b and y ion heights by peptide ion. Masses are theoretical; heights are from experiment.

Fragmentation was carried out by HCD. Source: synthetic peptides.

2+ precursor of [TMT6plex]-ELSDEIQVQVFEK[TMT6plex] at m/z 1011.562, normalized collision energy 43
359.2128 / 100 b1
376.2757 / 60 y1
472.2969 / 36 b2
505.3183 / 28 y2
559.3289 / 19 b3
652.3867 / 32 y3
674.3558 / 90 b4
751.4551 / 15 y4
803.3984 / 84 b5
879.5137 / 11 y5
916.4825 / 28 b6
978.5822 / 5 y6
1044.5410 / 27 b7
1106.6407 / 2 y7
1143.6095 / 8 b8
1271.6681 / 4 b9
1370.7365 / 1 b10

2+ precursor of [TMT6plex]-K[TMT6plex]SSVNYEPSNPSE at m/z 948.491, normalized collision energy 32
148.0604 / 2 y1
235.0925 / 19 y2
332.1452 / 100 y3
446.1881 / 14 y4
533.2202 / 1 y5
569.3370 / 16 b6^2
587.4281 / 11 b1
630.2729 / 35 y6
633.8583 / 84 b7^2
674.4601 / 3 b2
682.3847 / 15 b8^2
725.9008 / 13 b9^2
759.3156 / 2 y7
761.4922 / 4 b3
782.9222 / 31 b10^2
831.4486 / 1 b11^2
860.5605 / 8 b4
874.9646 / 2 b12^2
974.6035 / 11 b5
1137.6669 / 9 b6
1266.7095 / 30 b7
1564.8372 / 2 b10

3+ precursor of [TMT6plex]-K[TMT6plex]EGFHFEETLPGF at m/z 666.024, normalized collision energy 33
166.0863 / 5 y1
223.1077 / 7 y2
320.1605 / 100 y3
433.2445 / 2 y4
460.7839 / 4 b4^2
529.3134 / 38 b5^2
587.4281 / 2 b1
602.8476 / 20 b6^2
667.3689 / 31 b7^2
716.4707 / 2 b2
731.8902 / 46 b8^2
782.4140 / 43 b9^2
838.9561 / 10 b10^2
920.5605 / 3 b4
1057.6195 / 2 b5

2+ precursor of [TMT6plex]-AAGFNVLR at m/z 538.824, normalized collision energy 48
175.1190 / 100 y1
288.2030 / 13 y2
301.2073 / 35 b1
372.2444 / 23 b2
387.2714 / 6 y3
429.2659 / 69 b3
501.3144 / 3 y4
576.3343 / 46 b4
648.3828 / 1 y5
690.3773 / 61 b5
705.4042 / 4 y6
776.4413 / 5 y7
789.4457 / 4 b6

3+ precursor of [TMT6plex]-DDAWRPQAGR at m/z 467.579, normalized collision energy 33
175.1190 / 10 y1
232.1404 / 1 y2
264.6481 / 16 y5^2
303.1775 / 5 y3
342.6986 / 2 y6^2
345.1971 / 8 b1
431.2361 / 4 y4
435.7383 / 3 y7^2
437.2245 / 31 b5^2
460.2241 / 49 b2
471.2568 / 100 y8^2
528.2889 / 52 y5
528.7703 / 23 y9^2
531.2612 / 24 b3
549.7802 / 6 b7^2
585.2987 / 4 b8^2
613.8094 / 14 b9^2
717.3405 / 5 b4

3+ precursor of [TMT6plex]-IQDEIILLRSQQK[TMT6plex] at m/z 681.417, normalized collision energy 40
343.2543 / 57 b1
376.2757 / 73 y1
438.2667 / 4 y5^2
471.3128 / 20 b2
494.8087 / 5 y6^2
504.3343 / 28 y2
551.3507 / 8 y7^2
586.3398 / 73 b3
607.8928 / 9 y8^2
632.3929 / 19 y3
662.4135 / 10 b9^2
664.4348 / 25 y9^2
715.3824 / 95 b4
719.4249 / 62 y4
728.9561 / 63 y10^2
769.9588 / 5 b11^2
786.4695 / 22 y11^2
828.4664 / 100 b5
833.9881 / 5 b12^2
850.4988 / 51 y12^2
875.5260 / 9 y5
941.5505 / 65 b6
988.6101 / 11 y6
1054.6345 / 30 b7
1101.6942 / 11 y7
1167.7186 / 8 b8
1214.7782 / 14 y8
1327.8623 / 5 y9
1456.9049 / 4 y10
1571.9318 / 5 y11

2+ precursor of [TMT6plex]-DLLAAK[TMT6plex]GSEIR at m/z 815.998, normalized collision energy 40
175.1190 / 45 y1
288.2030 / 69 y2
345.1971 / 100 b1
417.2456 / 6 y3
458.2812 / 48 b2
530.8193 / 8 y8^2
561.2991 / 9 y5
571.3653 / 41 b3
587.3613 / 7 y9^2
607.8791 / 8 b8^2
642.4024 / 36 b4
643.9033 / 28 y10^2
672.4004 / 23 b9^2
713.4395 / 14 b5
728.9424 / 9 b10^2
989.5941 / 16 y7
1060.6312 / 17 y8
1173.7153 / 14 y9
1286.7993 / 23 y10

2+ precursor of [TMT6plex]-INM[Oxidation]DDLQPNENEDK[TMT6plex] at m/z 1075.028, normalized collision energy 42
343.2543 / 52 b1
376.2757 / 100 y1
457.2972 / 35 b2
491.3027 / 22 y2
620.3453 / 11 y3
719.3596 / 2 b4
734.3882 / 13 y4
834.3865 / 7 b5
863.4308 / 6 y5
947.4705 / 2 b6
977.4737 / 3 y6
1074.5265 / 28 y7
1075.5292 / 9 b7
1202.5851 / 1 y8
1315.6691 / 1 y9
1430.6960 / 1 y10

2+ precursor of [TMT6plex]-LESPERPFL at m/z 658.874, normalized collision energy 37
132.1019 / 2 y1
279.1703 / 21 y2
343.2543 / 47 b1
376.2231 / 38 y3
471.2663 / 100 b6^2
472.2969 / 58 b2
519.7927 / 7 b7^2
532.3242 / 30 y4
559.3289 / 88 b3
593.3269 / 10 b8^2
758.4196 / 25 y6
785.4243 / 41 b5
845.4516 / 45 y7
941.5254 / 5 b6
974.4942 / 34 y8

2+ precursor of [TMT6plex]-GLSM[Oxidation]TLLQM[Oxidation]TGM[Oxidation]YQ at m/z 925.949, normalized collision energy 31
147.0764 / 33 y1
287.1917 / 4 b1
310.1397 / 100 y2
400.2757 / 14 b2
457.1751 / 14 y3
487.3078 / 10 b3
514.1966 / 10 y4
615.2443 / 14 y5
634.3431 / 16 b4
735.3909 / 35 b5
762.2797 / 6 y6
848.4749 / 92 b6
890.3383 / 4 y7
961.5590 / 98 b7
1089.6176 / 69 b8
1236.6530 / 18 b9
1337.7007 / 10 b10
1394.7220 / 6 b11
1541.7574 / 6 b12

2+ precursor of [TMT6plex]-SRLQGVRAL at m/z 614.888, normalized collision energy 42
132.1019 / 23 y1
203.1390 / 18 y2
317.2022 / 15 b1
359.2401 / 15 y3
386.2374 / 15 b5^2
435.7716 / 11 b6^2
458.3085 / 28 y4
473.3033 / 25 b2
513.8221 / 100 b7^2
515.3300 / 23 y5
549.3407 / 60 b8^2
586.3874 / 8 b3
643.3886 / 28 y6
714.4460 / 9 b4
756.4727 / 46 y7
771.4675 / 15 b5
870.5359 / 32 b6

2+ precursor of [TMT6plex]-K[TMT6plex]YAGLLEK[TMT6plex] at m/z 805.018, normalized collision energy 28
376.2757 / 100 y1
505.3183 / 44 y2
552.8627 / 8 b6^2
587.4281 / 87 b1
617.3840 / 11 b7^2
618.4024 / 28 y3
731.4865 / 11 y4
750.4915 / 46 b2
788.5079 / 37 y5
821.5286 / 33 b3
859.5450 / 36 y6
878.5500 / 33 b4
991.6341 / 44 b5
1022.6083 / 65 y7
1104.7181 / 32 b6
1233.7607 / 60 b7

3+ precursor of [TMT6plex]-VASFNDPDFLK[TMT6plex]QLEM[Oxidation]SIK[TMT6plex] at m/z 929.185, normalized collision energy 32
329.2386 / 30 b1
376.2757 / 25 y1
400.2757 / 15 b2
487.3078 / 10 b3
489.3598 / 10 y2
576.3918 / 10 y3
634.3762 / 5 b4
748.4191 / 5 b5
846.9717 / 15 b11^2
852.4698 / 5 y5
856.0151 / 20 y10^2
863.4460 / 100 b6
911.0010 / 15 b12^2
962.0549 / 50 y12^2
967.5430 / 10 b13^2
1032.0643 / 10 b14^2
1075.5258 / 15 b8